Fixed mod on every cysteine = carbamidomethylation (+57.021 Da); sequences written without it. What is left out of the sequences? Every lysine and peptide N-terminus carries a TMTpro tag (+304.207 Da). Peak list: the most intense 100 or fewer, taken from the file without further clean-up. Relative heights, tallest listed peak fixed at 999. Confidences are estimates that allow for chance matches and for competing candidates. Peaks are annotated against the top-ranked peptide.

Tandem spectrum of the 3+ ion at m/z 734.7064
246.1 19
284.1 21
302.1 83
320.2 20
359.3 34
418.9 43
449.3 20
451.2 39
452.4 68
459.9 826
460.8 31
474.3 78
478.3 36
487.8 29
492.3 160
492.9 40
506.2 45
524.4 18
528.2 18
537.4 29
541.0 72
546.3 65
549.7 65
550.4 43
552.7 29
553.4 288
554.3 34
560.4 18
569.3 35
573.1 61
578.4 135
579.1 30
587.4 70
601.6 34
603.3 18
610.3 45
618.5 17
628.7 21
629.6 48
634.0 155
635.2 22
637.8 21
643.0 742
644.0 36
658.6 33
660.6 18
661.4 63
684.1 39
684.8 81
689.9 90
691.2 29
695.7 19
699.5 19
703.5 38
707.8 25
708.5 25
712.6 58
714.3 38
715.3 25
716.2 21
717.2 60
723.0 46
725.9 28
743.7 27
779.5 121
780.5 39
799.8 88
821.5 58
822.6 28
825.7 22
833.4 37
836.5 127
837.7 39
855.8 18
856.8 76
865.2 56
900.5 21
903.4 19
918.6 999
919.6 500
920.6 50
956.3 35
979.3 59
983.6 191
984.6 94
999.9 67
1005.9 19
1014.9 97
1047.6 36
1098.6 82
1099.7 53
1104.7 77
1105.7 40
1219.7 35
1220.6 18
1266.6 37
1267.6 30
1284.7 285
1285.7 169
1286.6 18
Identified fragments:
359.3  y3
452.4  b1
459.9  y8++
474.3  y4
492.3  b6++
553.4  b2
554.3  b2 13C
578.4  b8++
587.4  y5
634.0  b9-H2O++
643.0  b9++
684.1  y12++
712.6  y13++
779.5  b4
780.5  b4 13C
821.5  y7
822.6  y7 13C
836.5  b5
837.7  b5 13C
918.6  y8
919.6  y8 13C
983.6  b6
984.6  b6 13C
1014.9  b16++
1047.6  y9
1098.6  b7
1099.7  b7 13C
1104.7  y10
1105.7  y10 13C
1219.7  y11
1220.6  y11 13C
1284.7  b9
1285.7  b9 13C
Possible sequences:
* FTPEGFDGEPSFIDLAR	50%
* FTPEGFDGEPSFLDLAR	50%
Neutral mass: 2201.097 Da

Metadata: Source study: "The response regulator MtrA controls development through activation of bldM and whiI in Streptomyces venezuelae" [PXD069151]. The sample derives from Streptomyces venezuelae. Recorded for this sample: strain: NRRL B-65442; material: mycelium from agar colonies; time: 5 days; mixed channels: wild type and mtrA deletion, each on MYM agar and R2YE agar; genome: NZ_CP018074.1. Digest: trypsin. These are CID spectra acquired on Orbitrap Eclipse. Fragment masses are of low resolution, good to about 0.5 m/z.